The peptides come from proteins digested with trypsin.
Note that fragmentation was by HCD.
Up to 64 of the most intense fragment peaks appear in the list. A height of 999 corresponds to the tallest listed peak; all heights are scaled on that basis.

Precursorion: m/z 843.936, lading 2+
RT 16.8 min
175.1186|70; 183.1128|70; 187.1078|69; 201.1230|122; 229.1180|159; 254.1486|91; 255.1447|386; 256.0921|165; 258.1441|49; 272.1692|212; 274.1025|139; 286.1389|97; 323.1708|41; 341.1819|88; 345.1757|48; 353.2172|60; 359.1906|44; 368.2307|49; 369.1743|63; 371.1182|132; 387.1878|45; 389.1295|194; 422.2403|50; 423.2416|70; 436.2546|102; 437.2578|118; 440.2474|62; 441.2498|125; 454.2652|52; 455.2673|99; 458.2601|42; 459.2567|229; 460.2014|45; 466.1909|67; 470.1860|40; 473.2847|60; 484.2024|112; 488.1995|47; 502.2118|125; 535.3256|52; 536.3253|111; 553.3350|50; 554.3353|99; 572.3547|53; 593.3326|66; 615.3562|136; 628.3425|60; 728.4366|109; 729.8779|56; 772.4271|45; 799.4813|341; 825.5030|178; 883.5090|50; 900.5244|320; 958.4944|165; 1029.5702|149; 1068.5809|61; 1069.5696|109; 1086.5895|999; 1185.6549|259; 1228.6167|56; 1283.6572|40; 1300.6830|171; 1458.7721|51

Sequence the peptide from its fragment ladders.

The precursor's neutral mass is 1685.857 Da, given m/z 843.936 and charge 2+.

y ions, from the C-terminus, starting at water plus a proton (19.018):
y 459.2567: +440.2389 = a gap, not read here
y 615.3562: +156.0995 = R
y 728.4366: +113.0804 = L/I
y 799.4813: +71.0447 = A
y 900.5244: +101.0431 = T
y 1029.5702: +129.0458 = E
y 1086.5895: +57.0193 = G
y 1185.6549: +99.0654 = V
y 1300.6830: +115.0281 = D
y 1458.7721: +158.0891 = a gap that fits A + S, or G + T (order open)
What is left from the last y ion to MH+: 228.09 = a gap that fits D + L/I, or E + V, or M + P, or N + N (order open)

From a start of one proton (1.007), the b ions read from the N-terminal end:
b2 229.1180: +228.1107 = a gap that fits D + L/I, or E + V, or M + P (order open)
b3 286.1389: +57.0209 = G
b4 387.1878: +101.0489 = T
b5 502.2118: +115.0240 = D
b 1228.6167: +726.4049 = a gap, not read here
Subtract the last b ion from the whole peptide (MH+, less water): 440.24 = a gap, not read here

Sequence with mass gaps: [228.1107 Da]GTDVGETALR[440.2389 Da]. Read L as L or I.

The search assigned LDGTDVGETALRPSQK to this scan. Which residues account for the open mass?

228.1107 = LD (calculated 228.111)
440.2389 = PSQK (calculated 440.238)
Whole peptide: calculated 1685.858 Da, measured 1685.857.

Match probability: 99%
Annotation:
- y4, 459.26
- y5, 615.36
- y6, 728.44
- y7, 799.48
- y8, 900.52
- y9, 1029.57
- y10, 1086.59
- y11, 1185.65
- y11^2+, 593.33
- y12, 1300.68
- y14, 1458.77
- y14^2+, 729.88
- b2, 229.12
- b3, 286.14
- b4, 387.19
- b5, 502.21
- b12, 1228.62
- y3-NH3, 345.18
- y4-H2O, 441.25
- y8-NH3, 883.51
- y10-H2O, 1068.58
- y10-NH3, 1069.57
- y12-NH3, 1283.66
- b4-H2O, 369.17
- b5-H2O, 484.20
- a2, 201.12
- a3, 258.14
- a4, 359.19
- internal DGT-H2O, 256.09
- internal DGT, 274.10
- internal DGTD, 389.13